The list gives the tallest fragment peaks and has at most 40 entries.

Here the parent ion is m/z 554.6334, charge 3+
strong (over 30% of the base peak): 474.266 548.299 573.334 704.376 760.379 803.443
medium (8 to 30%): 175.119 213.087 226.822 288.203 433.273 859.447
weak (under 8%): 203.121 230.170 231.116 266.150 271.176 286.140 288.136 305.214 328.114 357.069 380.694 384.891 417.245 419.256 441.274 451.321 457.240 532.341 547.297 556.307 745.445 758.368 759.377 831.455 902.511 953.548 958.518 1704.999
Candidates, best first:
1. [+304.2071]-QDPDVVMVGEIR, very high
Modifications: a TMTpro tag on the N-terminus
Explained intensity: 85%
Cleavages seen: 10 of 11
Source protein: Type IV pilus biogenesis protein PilB (pilB, Q6MMW4)
Measured neutral mass: 1660.878 Da
Order not fixed by the main ion series: P3-D4
Fragment matches: y1 175.12, int(VM-CO) 203.12, int(DP) 213.09, int(VM) 231.12, y2-NH3 271.18, int(VGE) 286.14, int(MVG) 288.14, y2 288.20, cleaved tag 305.21, int(DPD) 328.11, y3 417.25, b1 433.27, y4-NH3 457.24, y4 474.27, b2 548.30, y5-NH3 556.31, y5 573.33, y6 704.38, b4 760.38, y7 803.44, a5 831.46, b5 859.45, y8 902.51, b6 958.52

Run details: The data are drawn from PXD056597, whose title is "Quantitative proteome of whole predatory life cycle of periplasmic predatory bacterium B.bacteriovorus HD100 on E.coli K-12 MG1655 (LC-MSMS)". Sample from Bdellovibrio bacteriovorus HD100. Conditions of this sample: strain: HD100 and K-12 MG1655; material: cell pellet; genotype: wild type; medium: Ca/HEPES buffer. The digest was prepared with trypsin. Source instrument: Orbitrap Fusion Lumos.